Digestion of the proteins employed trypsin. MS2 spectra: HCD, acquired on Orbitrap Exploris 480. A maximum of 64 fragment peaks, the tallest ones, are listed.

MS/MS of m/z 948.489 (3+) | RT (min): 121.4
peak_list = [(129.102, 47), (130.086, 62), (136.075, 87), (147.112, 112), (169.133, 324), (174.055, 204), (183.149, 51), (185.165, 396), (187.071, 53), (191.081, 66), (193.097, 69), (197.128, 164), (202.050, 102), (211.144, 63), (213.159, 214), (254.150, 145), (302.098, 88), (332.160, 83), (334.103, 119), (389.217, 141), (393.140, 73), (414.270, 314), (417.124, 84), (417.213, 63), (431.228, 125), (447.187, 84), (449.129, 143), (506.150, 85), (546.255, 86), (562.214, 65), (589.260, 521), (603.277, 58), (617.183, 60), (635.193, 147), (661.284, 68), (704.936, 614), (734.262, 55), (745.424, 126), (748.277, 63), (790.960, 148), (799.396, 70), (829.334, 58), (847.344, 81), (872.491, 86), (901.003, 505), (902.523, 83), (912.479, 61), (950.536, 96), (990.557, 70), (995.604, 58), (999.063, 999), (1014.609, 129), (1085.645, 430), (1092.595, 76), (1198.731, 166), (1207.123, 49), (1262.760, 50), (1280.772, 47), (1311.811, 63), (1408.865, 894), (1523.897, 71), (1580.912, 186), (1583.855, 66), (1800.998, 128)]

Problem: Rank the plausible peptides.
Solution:
1) VLW(diox)DDGEPVGYGDPLIAIRPSFPGIK (good)

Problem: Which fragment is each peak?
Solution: 129.102 is y1-H2O, 130.086 is y1-NH3, 136.075 is immonium Y, 147.112 is y1, 169.133 is int. PV-CO, 183.149 is int. PL-CO, 185.165 is a2, 187.071 is int. GE, 197.128 is int. PV, 211.144 is int. PL, 213.159 is b2, 254.150 is int. PVG, 302.098 is int. DGE, 332.160 is int. LW(diox), 334.103 is int. W(diox)D, 393.140 is int. GYGD, 414.270 is y4, 417.124 is int. DDGE, 417.213 is int. PVGY, 431.228 is b3, 447.187 is int. LW(diox)D, 449.129 is int. W(diox)DD, 506.150 is int. W(diox)DDG, 546.255 is b4, 562.214 is int. LW(diox)DD, 589.260 is int. PVGYGD, 661.284 is b5, 704.936 is y13²⁺, 745.424 is y7, 790.960 is y15²⁺, 829.334 is b7-H2O, 847.344 is b7, 872.491 is y16²⁺, 901.003 is y17²⁺, 950.536 is y18²⁺, 990.557 is y19-NH3²⁺, 999.063 is y19²⁺, 1014.609 is y9, 1085.645 is y10, 1198.731 is y11, 1207.123 is y23²⁺, 1311.811 is y12, 1408.865 is y13, 1523.897 is y14, 1580.912 is y15, 1800.998 is y17